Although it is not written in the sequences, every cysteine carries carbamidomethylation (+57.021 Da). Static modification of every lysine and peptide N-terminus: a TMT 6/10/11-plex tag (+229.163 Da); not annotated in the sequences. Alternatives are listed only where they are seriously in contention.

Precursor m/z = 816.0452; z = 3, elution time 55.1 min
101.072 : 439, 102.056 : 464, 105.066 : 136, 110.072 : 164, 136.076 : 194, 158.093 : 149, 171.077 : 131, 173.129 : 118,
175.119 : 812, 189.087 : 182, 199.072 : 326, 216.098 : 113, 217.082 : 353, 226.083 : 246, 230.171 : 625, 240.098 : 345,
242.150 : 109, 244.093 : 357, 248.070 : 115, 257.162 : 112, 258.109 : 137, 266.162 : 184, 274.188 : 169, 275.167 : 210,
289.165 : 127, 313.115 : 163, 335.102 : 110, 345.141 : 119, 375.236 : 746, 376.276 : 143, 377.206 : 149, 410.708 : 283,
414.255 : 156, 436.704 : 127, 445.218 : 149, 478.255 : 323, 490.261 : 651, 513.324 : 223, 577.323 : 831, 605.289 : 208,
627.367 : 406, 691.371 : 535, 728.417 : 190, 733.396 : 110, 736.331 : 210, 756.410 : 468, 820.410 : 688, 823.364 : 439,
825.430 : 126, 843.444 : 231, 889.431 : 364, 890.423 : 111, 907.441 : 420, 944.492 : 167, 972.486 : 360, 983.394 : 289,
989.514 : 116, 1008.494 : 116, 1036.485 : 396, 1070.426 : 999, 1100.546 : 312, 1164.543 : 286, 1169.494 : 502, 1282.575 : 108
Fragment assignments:
175.119  y1
274.188  y2
375.236  y3
490.261  y4
605.289  y5
736.331  y6
823.364  y7
983.394  y8
1070.426  y9
1169.494  y10
1282.575  y11
377.206  b1
478.255  b2
577.323  b3
691.371  b4
820.410  b5
907.441  b6
1036.485  b7
1164.543  b8
158.093  y1-NH3
257.162  y2-NH3
414.255  b2-CH4SO
513.324  b3-CH4SO
627.367  b4-CH4SO
756.410  b5-CH4SO
843.444  b6-CH4SO
889.431  b6-H2O
890.423  b6-NH3
972.486  b7-CH4SO
1100.546  b8-CH4SO
1008.494  a7
189.087  int ES-CO
199.072  int ES-H2O
216.098  int NE-CO
217.082  int ES
226.083  int NE-H2O
240.098  int EQ-H2O
242.150  int QL
244.093  int NE
248.070  int SC
258.109  int EQ
335.102  int SCS
345.141  int SEQ
101.072  imm. Q
102.056  imm. E
230.171  intact tag
Putative peptide: M[Oxidation]TVNESEQLVSCSMDDTVR
Confidence: secure
Mods: oxidation on M1 | Calculated mass: 2445.1025 Da | Bonds covered: 18 of 18 | Protein match: WD repeat-containing protein 1 (Wdr1, O88342) | Residues: 371-389 | Organism: Mus musculus | Neutral mass: 2445.114 Da | Order taken from the database: none

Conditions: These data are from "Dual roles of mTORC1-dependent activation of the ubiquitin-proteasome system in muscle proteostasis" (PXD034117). Sample species: Mus musculus. The sample: material: skeletal muscle. Enzyme used for proteolysis: trypsin. Data acquired on Q Exactive HF.